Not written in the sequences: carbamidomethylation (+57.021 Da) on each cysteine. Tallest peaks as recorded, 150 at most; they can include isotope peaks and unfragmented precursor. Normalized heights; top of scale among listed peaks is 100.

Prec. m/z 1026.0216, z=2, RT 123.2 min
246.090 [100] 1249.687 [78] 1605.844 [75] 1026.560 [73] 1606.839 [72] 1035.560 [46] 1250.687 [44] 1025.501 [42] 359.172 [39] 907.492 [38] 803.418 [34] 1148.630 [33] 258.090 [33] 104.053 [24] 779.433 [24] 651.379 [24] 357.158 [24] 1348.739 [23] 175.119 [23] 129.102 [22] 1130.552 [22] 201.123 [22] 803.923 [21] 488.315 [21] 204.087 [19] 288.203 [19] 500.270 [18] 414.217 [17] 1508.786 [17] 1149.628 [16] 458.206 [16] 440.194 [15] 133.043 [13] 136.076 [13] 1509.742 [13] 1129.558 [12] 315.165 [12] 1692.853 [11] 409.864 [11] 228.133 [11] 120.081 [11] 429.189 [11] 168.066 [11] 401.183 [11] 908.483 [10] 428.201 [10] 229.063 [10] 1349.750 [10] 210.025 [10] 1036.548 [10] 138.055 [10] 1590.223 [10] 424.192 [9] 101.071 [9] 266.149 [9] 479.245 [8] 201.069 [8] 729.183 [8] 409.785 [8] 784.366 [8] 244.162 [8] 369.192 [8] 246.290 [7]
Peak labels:
- y1+, 175.119
- y2+, 288.203
- y4+, 488.315
- y5+, 651.379
- y6+, 779.433
- y7+, 907.492
- y8+, 1035.560
- y9+, 1148.630
- y10+, 1249.687
- y11+, 1348.739
- y12+, 1508.786
- y13+, 1605.844
- y13++, 803.418
- y14+, 1692.853
- b2+, 246.090
- b3+, 359.172
- b2-NH3+, 229.063
- b4-H2O+, 428.201
- b4-NH3+, 429.189
- int(LS), 201.123
- int(NL), 228.133
- int(PC), 258.090
- int(NLS), 315.165
- int(PCV), 357.158
- int(LSPC), 458.206
- immonium Q, 101.071
- immonium M, 104.053
- immonium C(cam), 133.043
- immonium Y, 136.076
- y13++ isotope, 803.923
- y9+ isotope, 1149.628
- y10+ isotope, 1250.687
- y11+ isotope, 1349.750
- y13+ isotope, 1606.839
Sequence: MNLSPCVTLQQQYSLLR, 99%
Modifications: only the fixed ones | Monoisotopic mass: 2050.0340 Da | Error: -2.6 ppm | Share of listed intensity explained: 69% | Bonds covered: 14 of 16 | Protein match: NADP-dependent oxidoreductase domain-containing protein (DPMN_070776, A0A9D4BVX2) | Termini: one end was not made by the enzyme

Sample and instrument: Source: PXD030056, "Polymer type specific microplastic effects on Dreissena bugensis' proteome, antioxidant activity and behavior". Taxonomy: Dreissena rostriformis bugensis. Conditions of this sample: material: digestive gland. Protease for the digest: trypsin. Spectra were acquired on Q Exactive HF-X.